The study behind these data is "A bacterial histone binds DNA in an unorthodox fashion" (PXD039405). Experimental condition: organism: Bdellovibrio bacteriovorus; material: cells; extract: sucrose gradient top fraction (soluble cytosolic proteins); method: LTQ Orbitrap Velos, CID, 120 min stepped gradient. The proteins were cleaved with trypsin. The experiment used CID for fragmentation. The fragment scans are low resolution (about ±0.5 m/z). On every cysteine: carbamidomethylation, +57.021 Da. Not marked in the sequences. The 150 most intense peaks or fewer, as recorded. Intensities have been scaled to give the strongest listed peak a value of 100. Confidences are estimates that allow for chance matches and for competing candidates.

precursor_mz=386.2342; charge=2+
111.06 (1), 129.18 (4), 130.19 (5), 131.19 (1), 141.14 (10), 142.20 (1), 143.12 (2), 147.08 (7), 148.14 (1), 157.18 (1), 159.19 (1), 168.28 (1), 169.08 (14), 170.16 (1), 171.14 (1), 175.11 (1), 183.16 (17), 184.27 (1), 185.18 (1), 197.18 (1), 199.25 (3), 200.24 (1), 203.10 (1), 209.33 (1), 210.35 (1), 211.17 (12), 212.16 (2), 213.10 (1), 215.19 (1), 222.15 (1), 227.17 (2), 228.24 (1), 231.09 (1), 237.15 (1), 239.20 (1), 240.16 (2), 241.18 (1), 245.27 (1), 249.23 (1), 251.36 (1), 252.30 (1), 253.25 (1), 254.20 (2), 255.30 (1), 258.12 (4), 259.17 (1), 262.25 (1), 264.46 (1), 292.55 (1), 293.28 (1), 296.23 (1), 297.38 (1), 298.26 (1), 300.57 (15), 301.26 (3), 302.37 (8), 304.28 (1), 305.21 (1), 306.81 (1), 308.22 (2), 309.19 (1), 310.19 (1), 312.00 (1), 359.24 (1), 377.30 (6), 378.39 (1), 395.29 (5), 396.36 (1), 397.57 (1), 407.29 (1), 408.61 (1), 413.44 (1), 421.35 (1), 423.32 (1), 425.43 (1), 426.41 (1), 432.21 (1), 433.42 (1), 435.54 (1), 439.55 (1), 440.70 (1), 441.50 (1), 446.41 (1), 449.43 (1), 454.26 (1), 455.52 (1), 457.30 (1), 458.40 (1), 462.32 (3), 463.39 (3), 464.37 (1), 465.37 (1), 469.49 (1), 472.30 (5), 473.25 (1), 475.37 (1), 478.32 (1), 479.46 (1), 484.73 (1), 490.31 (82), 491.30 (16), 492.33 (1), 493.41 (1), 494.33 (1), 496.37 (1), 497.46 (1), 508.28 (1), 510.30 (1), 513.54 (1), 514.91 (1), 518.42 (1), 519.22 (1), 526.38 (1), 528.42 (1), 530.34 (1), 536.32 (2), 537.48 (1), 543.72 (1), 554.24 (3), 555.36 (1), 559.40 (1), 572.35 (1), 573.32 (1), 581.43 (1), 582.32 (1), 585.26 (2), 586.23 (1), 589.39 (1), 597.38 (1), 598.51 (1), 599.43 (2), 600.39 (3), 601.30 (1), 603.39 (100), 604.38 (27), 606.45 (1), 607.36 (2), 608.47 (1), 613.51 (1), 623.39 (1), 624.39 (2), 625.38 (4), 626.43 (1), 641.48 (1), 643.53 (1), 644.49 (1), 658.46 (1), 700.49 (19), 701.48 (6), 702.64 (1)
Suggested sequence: APLITEK (prob. 99%)
Modifications: none; Elemental formula: C35H62N8O11; Mass error: +0.1 ppm; Explained intensity: 68%; Backbone bonds with an ion: 5 of 6; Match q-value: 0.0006; Neutral mass: 770.454 Da; Stretches of unproven order: T5-E6
Peak identities: 129.18 = y1-H2O | 130.19 = y1-NH3 | 141.14 = a2 | 147.08 = y1 | 169.08 = b2 | 258.12 = y2-H2O | 302.37 = y5^2 | 395.29 = b4 | 396.36 = b4 isotope | 472.30 = y4-H2O | 473.25 = y4-H2O isotope | 490.31 = y4 | 491.30 = y4 isotope | 603.39 = y5 | 604.38 = y5 isotope | 625.38 = b6 | 626.43 = b6 isotope | 700.49 = y6 | 701.48 = y6 isotope